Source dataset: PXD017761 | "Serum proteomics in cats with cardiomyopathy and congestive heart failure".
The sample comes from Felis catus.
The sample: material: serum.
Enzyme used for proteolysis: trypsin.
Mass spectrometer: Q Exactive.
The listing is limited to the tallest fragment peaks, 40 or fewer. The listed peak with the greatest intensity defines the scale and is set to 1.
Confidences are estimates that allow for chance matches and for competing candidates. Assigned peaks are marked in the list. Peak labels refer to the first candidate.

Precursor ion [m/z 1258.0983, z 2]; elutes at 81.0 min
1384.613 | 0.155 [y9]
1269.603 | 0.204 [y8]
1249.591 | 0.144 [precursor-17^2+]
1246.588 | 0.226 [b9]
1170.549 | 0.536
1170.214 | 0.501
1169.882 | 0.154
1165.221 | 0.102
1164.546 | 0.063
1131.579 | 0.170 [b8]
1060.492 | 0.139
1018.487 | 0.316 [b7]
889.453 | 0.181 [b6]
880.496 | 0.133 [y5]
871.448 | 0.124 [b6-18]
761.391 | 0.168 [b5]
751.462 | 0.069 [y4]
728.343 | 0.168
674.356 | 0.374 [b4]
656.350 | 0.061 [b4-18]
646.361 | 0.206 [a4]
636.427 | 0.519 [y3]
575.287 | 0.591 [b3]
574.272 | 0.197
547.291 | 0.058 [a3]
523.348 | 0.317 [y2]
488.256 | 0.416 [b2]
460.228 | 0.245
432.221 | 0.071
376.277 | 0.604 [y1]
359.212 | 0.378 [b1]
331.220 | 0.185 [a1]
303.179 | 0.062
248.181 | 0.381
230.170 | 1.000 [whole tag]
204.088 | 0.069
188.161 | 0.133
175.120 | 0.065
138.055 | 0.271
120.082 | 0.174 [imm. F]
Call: [TMT6plex]-EESVSQEIDC[Carbamidomethyl]NDEDLFK[TMT6plex]
Posterior probability: 99%
Chemical formula: C100[13C]8H169N23[15N]2O41S
Theoretical neutral mass: 2514.1838 Da
Mass error: -0.7 ppm
Matched intensity: 68%
Bond coverage: 14 of 16
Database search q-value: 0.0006
From protein: Cystatin kininogen-type domain-containing protein (KNG1, A0ABI7ZEX4)
Position in protein: 19-35
Cleavage: one end was not made by the enzyme